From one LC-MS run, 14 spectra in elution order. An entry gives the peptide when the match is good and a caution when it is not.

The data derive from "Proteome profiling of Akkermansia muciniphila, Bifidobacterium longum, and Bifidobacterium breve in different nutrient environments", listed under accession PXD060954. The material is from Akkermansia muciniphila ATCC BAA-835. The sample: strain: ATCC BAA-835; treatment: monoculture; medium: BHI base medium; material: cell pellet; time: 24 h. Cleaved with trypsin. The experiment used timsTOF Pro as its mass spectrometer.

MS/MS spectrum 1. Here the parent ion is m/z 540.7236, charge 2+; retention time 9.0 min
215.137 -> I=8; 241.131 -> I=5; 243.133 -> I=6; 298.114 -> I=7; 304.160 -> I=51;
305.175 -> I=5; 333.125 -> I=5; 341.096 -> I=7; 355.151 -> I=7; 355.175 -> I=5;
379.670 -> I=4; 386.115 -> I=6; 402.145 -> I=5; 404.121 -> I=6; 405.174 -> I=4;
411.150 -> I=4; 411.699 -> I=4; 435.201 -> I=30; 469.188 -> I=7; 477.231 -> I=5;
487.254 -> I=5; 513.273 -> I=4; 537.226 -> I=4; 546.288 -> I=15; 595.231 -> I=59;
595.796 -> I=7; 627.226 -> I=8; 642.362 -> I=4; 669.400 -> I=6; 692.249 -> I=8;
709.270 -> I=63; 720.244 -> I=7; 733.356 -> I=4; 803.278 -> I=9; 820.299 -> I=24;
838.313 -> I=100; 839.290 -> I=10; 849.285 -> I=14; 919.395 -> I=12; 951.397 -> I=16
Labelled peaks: 304.160 y2 +ER, 435.201 y3 +M, 595.231 y4 +C[Carbamidomethyl], 709.270 y5 +N, 838.313 y6 +E, 951.397 y7 +L, 243.133 b2 +EL, 692.249 y5-NH3, 820.299 y6-H2O, 411.150 y6-NH3 2+, 469.188 b4-NH3, 215.137 a2, 404.121 int(ENC[Carbamidomethyl])
Peptide candidates:
#1 ELENC[Carbamidomethyl]MER: secure

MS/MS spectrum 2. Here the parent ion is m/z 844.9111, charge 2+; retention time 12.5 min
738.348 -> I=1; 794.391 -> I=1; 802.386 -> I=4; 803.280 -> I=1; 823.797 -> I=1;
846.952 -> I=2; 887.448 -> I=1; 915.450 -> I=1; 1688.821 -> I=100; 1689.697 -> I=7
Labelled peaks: 802.386 y6, 794.391 y14 2+, 887.448 b9, 1688.821 precursor
Peptide candidates:
#1 TLDSGGDKLPC[Carbamidomethyl]EQLR: uncertain

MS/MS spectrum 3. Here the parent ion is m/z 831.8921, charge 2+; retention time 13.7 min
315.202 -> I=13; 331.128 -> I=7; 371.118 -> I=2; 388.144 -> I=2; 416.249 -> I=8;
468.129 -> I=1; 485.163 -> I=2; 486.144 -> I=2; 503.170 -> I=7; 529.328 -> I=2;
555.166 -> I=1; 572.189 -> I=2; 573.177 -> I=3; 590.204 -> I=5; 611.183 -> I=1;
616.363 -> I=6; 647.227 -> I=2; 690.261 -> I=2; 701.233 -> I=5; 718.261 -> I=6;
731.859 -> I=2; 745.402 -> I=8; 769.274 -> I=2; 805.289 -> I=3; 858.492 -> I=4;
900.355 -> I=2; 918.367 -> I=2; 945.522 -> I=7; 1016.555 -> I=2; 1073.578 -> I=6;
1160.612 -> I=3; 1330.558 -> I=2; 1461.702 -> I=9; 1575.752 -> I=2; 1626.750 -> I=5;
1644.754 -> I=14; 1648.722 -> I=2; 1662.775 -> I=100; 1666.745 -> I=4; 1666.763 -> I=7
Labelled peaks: 315.202 y3 +PAK, 416.249 y4 +T, 529.328 y5 +L, 616.363 y6 +S, 745.402 y7 +E, 858.492 y8 +I, 945.522 y9 +S, 1016.555 y10 +A, 1073.578 y11 +G, 1160.612 y12 +S, 1461.702 y15 +EGD, 1575.752 y16 +N, 331.128 b3 +SNE, 388.144 b4 +G, 503.170 b5 +D, 590.204 b6 +S, 647.227 b7 +G, 718.261 b8 +A, 805.289 b9 +S, 918.367 b10 +I, 371.118 b4-NH3, 485.163 b5-H2O, 486.144 b5-NH3, 572.189 b6-H2O, 573.177 b6-NH3, 701.233 b8-NH3, 900.355 b10-H2O, 1330.558 b14-H2O, 1662.775 precursor
Peptide candidates:
#1 SNEGDSGASIESLTPAK: secure

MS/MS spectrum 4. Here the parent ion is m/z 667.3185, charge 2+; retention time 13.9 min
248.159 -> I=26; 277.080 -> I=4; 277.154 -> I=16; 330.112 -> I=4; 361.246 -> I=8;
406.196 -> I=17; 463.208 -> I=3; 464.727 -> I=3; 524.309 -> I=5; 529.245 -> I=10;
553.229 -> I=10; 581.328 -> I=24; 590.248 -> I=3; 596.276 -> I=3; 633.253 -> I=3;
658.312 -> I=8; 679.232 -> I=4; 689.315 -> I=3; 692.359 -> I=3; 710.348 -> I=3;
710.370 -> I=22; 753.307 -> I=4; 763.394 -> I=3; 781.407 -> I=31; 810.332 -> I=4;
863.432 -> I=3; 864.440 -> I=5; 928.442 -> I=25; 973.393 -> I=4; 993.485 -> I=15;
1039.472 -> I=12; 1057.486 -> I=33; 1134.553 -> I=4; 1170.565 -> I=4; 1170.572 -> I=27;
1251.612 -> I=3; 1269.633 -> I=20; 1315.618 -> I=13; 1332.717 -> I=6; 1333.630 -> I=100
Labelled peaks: 248.159 y2 +TK, 361.246 y3 +I, 524.309 y4 +Y, 581.328 y5 +G, 710.370 y6 +E, 781.407 y7 +A, 928.442 y8 +M[Oxidation], 464.727 y8 2+, 1057.486 y9 +E, 529.245 y9 2+, 1170.572 y10 +L, 277.154 b2 +YL, 406.196 b3 +E, 553.229 b4 +M[Oxidation], 753.307 b6 +AE, 810.332 b7 +G, 973.393 b8 +Y, 692.359 y6-H2O, 763.394 y7-H2O, 864.440 y8-CH4SO, 993.485 y9-CH4SO, 1039.472 y9-H2O, 689.315 b6-CH4SO, 658.312 precursor-H2O 2+, 1333.630 precursor
Peptide candidates:
#1 YLEM[Oxidation]AEGYITK: secure

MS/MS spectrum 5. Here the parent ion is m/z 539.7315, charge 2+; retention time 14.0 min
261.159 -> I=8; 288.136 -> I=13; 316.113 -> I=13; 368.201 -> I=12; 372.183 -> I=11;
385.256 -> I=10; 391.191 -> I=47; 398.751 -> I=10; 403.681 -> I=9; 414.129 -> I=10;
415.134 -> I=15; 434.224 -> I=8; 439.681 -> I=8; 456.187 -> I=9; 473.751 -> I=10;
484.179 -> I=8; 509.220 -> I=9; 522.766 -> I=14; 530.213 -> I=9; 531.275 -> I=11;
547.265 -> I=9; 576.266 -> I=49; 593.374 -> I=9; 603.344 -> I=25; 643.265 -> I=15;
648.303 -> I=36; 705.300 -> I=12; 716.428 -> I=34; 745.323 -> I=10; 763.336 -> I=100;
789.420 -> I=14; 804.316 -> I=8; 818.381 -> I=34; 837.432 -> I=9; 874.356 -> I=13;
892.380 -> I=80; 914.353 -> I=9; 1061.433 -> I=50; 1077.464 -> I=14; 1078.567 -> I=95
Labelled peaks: 391.191 y3 +SER, 648.303 y5 +AW, 763.336 y6 +D, 892.380 y7 +E, 745.323 y6-H2O, 874.356 y7-H2O, 484.179 b4-H2O, 288.136 a2, 316.113 int(EDA)
Peptide candidates:
#1 WEDAWSER: secure

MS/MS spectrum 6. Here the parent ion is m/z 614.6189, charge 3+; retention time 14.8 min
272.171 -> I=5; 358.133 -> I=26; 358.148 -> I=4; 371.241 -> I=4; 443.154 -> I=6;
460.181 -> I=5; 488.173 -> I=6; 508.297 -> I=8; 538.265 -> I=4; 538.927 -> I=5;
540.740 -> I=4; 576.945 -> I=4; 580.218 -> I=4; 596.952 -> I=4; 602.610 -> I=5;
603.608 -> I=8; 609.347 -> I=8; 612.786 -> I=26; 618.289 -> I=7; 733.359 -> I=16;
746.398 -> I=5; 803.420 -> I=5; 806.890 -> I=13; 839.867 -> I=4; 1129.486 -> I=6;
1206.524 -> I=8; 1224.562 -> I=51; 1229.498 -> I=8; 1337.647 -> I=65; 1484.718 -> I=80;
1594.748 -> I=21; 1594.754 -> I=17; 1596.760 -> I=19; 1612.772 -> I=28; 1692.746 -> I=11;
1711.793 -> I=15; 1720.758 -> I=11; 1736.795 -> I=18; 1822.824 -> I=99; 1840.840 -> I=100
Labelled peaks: 272.171 y2 +PR, 371.241 y3 +V, 508.297 y4 +H, 609.347 y5 +T, 746.398 y6 +H, 803.420 y7 +G, 1224.562 y10 +C[Carbamidomethyl]FN, 612.786 y10 2+, 1337.647 y11 +L, 1484.718 y12 +F, 1612.772 y13 +Q, 806.890 y13 2+, 538.265 y13 3+, 358.133 b3 +DNQ, 618.289 b5 +FL, 1594.754 y13-H2O, 488.173 b4-NH3
Peptide candidates:
#1 DNQFLC[Carbamidomethyl]FNGHTHVPR: secure

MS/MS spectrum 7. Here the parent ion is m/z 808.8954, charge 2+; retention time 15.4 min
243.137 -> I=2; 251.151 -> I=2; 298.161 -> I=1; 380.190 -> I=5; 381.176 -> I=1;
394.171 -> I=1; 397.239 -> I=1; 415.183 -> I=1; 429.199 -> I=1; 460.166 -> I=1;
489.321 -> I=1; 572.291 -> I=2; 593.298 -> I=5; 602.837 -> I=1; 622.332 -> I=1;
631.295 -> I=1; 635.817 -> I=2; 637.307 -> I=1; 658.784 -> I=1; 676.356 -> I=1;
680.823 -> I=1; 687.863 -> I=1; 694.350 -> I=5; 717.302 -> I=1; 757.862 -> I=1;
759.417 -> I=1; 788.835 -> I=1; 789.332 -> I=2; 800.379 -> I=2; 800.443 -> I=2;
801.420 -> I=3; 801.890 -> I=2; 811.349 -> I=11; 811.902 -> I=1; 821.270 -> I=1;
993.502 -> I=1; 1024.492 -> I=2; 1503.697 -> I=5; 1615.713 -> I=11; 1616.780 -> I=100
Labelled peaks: 1024.492 y9, 1503.697 y14, 251.151 b2 +LH, 380.190 b3 +E, 593.298 b6 +GGV, 800.379 precursor-NH3 2+, 1616.780 precursor
Peptide candidates:
#1 LHEGGVC[Carbamidomethyl]GTMSLISR: probable

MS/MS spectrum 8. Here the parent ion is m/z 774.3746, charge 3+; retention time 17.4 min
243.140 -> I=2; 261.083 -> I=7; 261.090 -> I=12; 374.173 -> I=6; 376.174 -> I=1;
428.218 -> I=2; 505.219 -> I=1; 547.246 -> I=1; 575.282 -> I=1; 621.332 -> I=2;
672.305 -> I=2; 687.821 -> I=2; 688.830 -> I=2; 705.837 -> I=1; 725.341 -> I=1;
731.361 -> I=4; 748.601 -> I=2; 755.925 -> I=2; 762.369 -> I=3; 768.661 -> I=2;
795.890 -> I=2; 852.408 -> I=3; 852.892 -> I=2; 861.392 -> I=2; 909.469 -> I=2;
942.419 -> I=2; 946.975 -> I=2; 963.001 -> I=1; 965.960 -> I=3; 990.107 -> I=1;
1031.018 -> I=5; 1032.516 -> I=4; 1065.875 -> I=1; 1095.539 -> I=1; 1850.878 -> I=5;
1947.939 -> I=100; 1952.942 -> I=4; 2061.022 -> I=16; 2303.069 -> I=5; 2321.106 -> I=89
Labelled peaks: 731.361 y12 2+, 852.408 y14 2+ +NQ, 1850.878 y15 +F, 1947.939 y16 +P, 2061.022 y17 +I, 1031.018 y17 2+, 1095.539 y18 2+ +E, 261.090 b2 +ME, 374.173 b3 +I, 965.960 y16-NH3 2+, 2321.106 precursor
Peptide candidates:
#1 MEIPFNQPHQHGPELDYIR: probable

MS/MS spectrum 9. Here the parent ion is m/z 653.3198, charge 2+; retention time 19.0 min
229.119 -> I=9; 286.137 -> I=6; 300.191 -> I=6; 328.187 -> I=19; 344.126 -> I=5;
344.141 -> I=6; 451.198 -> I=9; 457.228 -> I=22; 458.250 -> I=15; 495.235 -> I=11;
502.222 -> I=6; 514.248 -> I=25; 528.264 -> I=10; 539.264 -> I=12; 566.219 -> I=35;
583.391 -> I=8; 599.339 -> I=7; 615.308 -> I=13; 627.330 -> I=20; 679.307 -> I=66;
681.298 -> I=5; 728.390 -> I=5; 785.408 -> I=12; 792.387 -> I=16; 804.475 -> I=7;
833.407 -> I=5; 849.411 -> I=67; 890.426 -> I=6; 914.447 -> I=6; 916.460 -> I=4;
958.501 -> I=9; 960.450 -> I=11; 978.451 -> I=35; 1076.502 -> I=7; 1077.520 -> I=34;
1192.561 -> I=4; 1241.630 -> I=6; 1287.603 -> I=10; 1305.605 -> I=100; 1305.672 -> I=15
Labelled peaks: 451.198 y3 +EM[Oxidation]R, 566.219 y4 +D, 679.307 y5 +L, 792.387 y6 +I, 849.411 y7 +G, 978.451 y8 +E, 1077.520 y9 +V, 539.264 y9 2+, 1192.561 y10 +D, 229.119 b2 +LD, 328.187 b3 +V, 457.228 b4 +E, 514.248 b5 +G, 627.330 b6 +I, 502.222 y4-CH4SO, 615.308 y5-CH4SO, 728.390 y6-CH4SO, 785.408 y7-CH4SO, 960.450 y8-H2O, 300.191 a3, 599.339 a6, 286.137 int(VEG), 344.141 int(DVE)
Peptide candidates:
#1 LDVEGILDEM[Oxidation]R: secure

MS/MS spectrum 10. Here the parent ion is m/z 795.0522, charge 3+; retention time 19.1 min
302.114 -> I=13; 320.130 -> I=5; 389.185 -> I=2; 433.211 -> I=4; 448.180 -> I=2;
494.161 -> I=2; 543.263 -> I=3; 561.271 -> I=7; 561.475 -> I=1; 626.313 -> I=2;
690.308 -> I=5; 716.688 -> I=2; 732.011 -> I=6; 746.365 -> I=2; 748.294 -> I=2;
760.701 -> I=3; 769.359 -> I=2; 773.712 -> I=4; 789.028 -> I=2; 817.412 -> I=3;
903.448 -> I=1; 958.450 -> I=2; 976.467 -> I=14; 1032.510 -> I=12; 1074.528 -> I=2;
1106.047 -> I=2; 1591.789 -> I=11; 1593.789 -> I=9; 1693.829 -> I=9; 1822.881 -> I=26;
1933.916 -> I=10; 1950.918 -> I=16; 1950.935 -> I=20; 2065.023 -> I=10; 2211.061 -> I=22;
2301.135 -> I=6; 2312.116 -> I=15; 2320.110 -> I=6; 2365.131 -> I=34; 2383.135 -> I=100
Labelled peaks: 817.412 y7, 746.365 y13 2+, 1693.829 y15 +TT, 1822.881 y16 +E, 1950.935 y17 +Q, 1032.510 y18 2+ +L, 2211.061 y19 +M[Oxidation], 1106.047 y19 2+, 2312.116 y20 +T, 320.130 b3 +ATM[Oxidation], 433.211 b4 +L, 561.271 b5 +Q, 690.308 b6 +E, 903.448 y16-NH3 2+, 1933.916 y17-NH3, 302.114 b3-H2O, 543.263 b5-H2O, 626.313 b6-CH4SO, 2383.135 precursor, 389.185 int(M[Oxidation]LQ)
Peptide candidates:
#1 ATM[Oxidation]LQETTGELVFEVDRDANK: probable

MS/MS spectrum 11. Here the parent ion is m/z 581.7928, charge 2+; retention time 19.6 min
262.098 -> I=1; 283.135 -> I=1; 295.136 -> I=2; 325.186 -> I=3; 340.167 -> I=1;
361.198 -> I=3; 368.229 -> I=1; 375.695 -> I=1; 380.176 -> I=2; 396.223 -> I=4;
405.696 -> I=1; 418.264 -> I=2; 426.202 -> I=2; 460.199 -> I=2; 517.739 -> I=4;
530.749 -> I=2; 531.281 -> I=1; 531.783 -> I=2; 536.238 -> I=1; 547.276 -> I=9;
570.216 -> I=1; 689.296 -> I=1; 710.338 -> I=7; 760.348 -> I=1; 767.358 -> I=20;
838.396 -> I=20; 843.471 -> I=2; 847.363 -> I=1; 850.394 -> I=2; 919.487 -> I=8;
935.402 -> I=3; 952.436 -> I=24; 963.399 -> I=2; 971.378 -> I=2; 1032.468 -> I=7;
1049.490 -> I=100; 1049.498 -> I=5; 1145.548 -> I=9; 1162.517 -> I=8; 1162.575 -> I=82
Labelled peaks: 361.198 y2 +WR, 547.276 y3 +W, 710.338 y4 +Y, 767.358 y5 +G, 838.396 y6 +A, 952.436 y7 +N, 1049.498 y8 +P, 325.186 b3 +LPN, 396.223 b4 +A, 1032.468 y8-NH3, 368.229 a4, 1162.575 precursor
Peptide candidates:
#1 LPNAGYWWR: secure

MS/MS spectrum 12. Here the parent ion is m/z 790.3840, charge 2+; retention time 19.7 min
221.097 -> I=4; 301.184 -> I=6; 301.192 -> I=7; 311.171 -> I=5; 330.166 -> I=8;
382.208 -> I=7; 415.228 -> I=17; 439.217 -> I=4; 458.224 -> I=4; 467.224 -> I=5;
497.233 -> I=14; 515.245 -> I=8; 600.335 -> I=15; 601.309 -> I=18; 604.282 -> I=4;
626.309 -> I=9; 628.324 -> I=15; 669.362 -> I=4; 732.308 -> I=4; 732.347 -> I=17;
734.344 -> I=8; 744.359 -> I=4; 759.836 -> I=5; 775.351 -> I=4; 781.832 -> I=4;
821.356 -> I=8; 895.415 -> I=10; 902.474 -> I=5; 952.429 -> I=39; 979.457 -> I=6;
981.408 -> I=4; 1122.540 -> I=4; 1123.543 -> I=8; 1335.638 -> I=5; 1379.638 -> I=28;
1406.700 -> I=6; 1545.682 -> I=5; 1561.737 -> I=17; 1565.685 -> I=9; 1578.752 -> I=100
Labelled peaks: 301.184 y3 +PGK, 415.228 y4 +N, 601.309 y5 +W, 732.347 y6 +M, 895.415 y7 +Y, 952.429 y8 +G, 1122.540 y10 +GL, 1379.638 y12 +EQ, 330.166 b3 +SIE, 458.224 b4 +Q, 515.245 b5 +G, 628.324 b6 +L, 979.457 b9 +GYM, 497.233 b5-H2O, 600.335 a6
Peptide candidates:
#1 SIEQGLGYMWNPGK: secure

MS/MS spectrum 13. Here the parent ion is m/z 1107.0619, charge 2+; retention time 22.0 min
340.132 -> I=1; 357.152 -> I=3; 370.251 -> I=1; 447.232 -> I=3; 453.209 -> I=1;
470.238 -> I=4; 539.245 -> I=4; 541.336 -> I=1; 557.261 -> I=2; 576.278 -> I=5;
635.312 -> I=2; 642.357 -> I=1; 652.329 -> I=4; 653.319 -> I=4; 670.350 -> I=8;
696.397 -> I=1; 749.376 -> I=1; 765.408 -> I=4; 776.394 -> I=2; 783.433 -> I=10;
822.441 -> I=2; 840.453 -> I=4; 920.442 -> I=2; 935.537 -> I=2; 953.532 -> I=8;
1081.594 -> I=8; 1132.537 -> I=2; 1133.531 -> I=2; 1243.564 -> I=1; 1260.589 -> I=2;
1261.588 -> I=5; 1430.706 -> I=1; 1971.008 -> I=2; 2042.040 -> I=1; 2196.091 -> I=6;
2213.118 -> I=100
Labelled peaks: 447.232 y3 +WNK, 576.278 y4 +E, 776.394 y6 +SI, 920.442 y8 +GS, 1132.537 y10 +PD, 1260.589 y11 +Q, 1430.706 y13 +GI, 1971.008 y18, 2042.040 y19 +A, 357.152 b4, 470.238 b5 +I, 557.261 b6 +S, 670.350 b7 +L, 783.433 b8 +L, 840.453 b9 +G, 953.532 b10 +I, 1081.594 b11 +Q, 1243.564 y11-NH3, 453.209 b5-NH3, 652.329 b7-H2O, 653.319 b7-NH3, 822.441 b9-H2O, 935.537 b10-H2O, 642.357 a7, 2213.118 precursor, 1133.531 y10 13C
Peptide candidates:
#1 NGANISLLGIQPDGSSIEWNK: secure

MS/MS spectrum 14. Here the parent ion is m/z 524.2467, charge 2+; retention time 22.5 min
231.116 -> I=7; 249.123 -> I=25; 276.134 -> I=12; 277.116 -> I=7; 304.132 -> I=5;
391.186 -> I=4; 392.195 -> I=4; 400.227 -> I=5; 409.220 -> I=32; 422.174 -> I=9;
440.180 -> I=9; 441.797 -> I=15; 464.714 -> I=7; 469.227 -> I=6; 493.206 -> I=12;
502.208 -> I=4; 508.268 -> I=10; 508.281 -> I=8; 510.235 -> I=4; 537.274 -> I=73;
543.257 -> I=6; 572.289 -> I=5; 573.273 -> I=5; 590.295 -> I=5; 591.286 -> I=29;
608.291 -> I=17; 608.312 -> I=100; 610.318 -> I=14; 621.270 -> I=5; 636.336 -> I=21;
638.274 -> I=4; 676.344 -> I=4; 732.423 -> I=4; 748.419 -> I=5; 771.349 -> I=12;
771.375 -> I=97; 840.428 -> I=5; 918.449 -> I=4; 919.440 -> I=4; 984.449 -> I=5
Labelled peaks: 409.220 y3 +FSR, 537.274 y4 +Q, 608.312 y5 +A, 771.375 y6 +Y, 918.449 y7 +F, 277.116 b2 +EF, 440.180 b3 +Y, 392.195 y3-NH3, 590.295 y5-H2O, 591.286 y5-NH3, 422.174 b3-H2O, 493.206 b4-H2O, 621.270 b5-H2O, 249.123 a2, 276.134 int(QF), 510.235 int(FYAQ)
Peptide candidates:
#1 EFYAQFSR: secure